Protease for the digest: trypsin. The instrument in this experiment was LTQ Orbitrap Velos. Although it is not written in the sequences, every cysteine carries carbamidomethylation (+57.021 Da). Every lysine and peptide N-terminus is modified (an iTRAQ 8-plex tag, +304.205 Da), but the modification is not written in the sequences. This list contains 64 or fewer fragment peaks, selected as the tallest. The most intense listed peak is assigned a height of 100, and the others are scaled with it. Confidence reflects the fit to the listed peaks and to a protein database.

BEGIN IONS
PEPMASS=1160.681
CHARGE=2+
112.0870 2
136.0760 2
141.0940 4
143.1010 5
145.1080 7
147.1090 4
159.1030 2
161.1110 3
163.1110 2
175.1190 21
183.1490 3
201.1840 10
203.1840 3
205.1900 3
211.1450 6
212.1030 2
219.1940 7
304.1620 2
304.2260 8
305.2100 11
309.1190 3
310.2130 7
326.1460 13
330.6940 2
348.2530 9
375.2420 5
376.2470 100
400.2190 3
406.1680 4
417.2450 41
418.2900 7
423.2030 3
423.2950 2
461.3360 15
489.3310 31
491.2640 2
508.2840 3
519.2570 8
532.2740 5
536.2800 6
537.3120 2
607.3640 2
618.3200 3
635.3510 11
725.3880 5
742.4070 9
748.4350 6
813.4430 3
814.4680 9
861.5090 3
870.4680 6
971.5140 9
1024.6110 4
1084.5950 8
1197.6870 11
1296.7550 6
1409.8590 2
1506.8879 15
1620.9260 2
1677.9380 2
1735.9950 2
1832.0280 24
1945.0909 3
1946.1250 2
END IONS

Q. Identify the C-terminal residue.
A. R, that is, arginine.

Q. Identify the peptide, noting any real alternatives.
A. ALPGGNPLVILTGAPLDLQ[Deamidated]R
Conf.: 0.99

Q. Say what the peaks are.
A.
b1	376.2470
y3	417.2450
b2	489.3310
y18	1832.0280
y1	175.1190
y14	1506.8879
a2	461.3360
internal PGGN	326.1460
intact tag	305.2100
y11	1197.6870
y6	742.4070
b6	814.4680
y9	971.5140
a1	348.2530
y10	1084.5950
internal PLV	310.2130
y12	1296.7550
y8	870.4680
internal LP	211.1450
internal PGGNPL	536.2800
y4	532.2740
y6-17	725.3880
b8	1024.6110
y19	1945.0909
internal LP-28	183.1490
y7	813.4430
y3-17	400.2190
y2	304.1620
internal PLVI	423.2950
y13	1409.8590
y15	1620.9260
internal NP	212.1030
y16	1677.9380
imm(R-17)	112.0870

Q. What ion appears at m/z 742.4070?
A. m/z 742.4070 is y6: the last 6 residues (PLDLQR), charge 1+.